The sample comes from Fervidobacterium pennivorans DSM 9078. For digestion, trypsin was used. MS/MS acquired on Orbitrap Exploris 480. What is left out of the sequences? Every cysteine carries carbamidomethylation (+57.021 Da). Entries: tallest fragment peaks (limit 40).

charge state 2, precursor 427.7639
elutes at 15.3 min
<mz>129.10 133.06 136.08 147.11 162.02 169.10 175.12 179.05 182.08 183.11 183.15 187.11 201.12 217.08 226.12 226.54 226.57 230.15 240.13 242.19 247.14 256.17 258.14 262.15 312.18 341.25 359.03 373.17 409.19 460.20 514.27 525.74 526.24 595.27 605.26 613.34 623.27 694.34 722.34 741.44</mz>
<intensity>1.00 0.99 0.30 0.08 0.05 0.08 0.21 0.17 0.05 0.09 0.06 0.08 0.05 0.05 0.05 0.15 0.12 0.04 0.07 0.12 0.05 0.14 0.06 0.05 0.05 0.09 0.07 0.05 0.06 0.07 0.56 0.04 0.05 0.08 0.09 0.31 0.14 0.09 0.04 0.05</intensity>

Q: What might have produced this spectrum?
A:
#1 IKVPQNR [high]

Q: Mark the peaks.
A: y1 at 175.12; b2 at 242.19; b3 at 341.25; y4 at 514.27; y5 at 613.34; y6 at 741.44

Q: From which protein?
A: Translation initiation factor IF-2 (infB, H9UDP3), residues 96 to 102.